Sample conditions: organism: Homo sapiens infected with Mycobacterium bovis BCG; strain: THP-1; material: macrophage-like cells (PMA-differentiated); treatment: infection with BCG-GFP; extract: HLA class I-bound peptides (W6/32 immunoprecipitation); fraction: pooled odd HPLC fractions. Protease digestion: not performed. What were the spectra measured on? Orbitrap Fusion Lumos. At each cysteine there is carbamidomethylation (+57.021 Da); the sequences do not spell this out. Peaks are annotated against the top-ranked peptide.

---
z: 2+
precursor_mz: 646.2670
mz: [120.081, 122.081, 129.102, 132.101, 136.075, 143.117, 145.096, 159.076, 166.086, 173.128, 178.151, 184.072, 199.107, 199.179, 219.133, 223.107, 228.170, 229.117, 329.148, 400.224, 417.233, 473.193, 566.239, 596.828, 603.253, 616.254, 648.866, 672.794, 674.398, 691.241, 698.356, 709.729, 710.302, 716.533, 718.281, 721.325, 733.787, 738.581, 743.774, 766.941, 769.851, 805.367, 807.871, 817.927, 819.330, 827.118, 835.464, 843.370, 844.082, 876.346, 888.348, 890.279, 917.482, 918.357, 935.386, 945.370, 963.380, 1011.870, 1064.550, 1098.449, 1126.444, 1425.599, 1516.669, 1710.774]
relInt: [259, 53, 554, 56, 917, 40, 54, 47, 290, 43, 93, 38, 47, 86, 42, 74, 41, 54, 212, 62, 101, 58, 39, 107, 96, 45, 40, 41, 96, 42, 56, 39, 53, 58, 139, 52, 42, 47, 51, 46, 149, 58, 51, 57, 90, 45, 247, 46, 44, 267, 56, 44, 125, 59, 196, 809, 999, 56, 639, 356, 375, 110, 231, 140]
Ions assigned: 166.086 is y1, 329.148 is y2, 603.253 is b5, 718.281 is b6, 819.330 is b7, 876.346 is b8, 963.380 is b9, 1126.444 is b10, 945.370 is b9-H2O, 473.193 is b9-H2O++, 159.076 is a2, 935.386 is a9, 1098.449 is a10, 120.081 is imm F, 136.075 is imm Y
Leading candidate: DARMEDTGSYF (confidence 0.99)
PTMs: none; Theoretical neutral mass: 1290.5187 Da; Intensity explained: 53%; Cleavages seen: 6 of 10; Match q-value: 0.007; Observed mass: 1290.519 Da; Order not shown by the fragments: D1-E5